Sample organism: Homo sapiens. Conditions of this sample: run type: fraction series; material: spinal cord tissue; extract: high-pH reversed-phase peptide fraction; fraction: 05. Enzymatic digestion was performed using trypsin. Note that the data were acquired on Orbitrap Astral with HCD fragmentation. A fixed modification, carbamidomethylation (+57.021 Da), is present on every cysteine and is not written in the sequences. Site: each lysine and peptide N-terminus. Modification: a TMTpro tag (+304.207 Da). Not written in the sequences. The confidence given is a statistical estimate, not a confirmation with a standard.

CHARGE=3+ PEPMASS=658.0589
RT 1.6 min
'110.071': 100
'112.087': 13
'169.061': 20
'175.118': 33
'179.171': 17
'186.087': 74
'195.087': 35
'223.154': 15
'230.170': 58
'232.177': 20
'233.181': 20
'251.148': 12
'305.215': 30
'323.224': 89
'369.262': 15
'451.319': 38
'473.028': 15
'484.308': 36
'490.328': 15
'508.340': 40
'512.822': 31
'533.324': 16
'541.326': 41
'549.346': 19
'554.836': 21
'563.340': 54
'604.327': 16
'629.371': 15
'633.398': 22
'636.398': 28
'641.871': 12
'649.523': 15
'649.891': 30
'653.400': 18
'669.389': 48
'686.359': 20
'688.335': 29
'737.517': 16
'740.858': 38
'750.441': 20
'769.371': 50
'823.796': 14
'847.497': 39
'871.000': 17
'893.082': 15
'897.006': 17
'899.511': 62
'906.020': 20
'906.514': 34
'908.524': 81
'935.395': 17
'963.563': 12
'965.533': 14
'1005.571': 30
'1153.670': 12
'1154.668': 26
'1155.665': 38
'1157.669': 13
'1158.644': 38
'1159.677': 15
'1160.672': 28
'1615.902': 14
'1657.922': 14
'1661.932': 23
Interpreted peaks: 305.215 tag ion, 369.262 b1 2+, 451.319 y1, 484.308 b3 2+, 490.328 y2-H2O, 508.340 y2, 512.822 b4 2+, 563.340 b5 2+, 636.398 y3, 737.517 b1, 750.441 y4, 847.497 y5, 1005.571 y7
Ranking:
  KTEGTPNQGK [very high]
Modifications: only the fixed ones
Molecular formula: C67[13C]21H149N17[15N]6O26
Theoretical neutral mass: 1971.1571 Da
Matched intensity: 21%
Species: Homo sapiens
Residues whose order the peaks leave open: T2-E3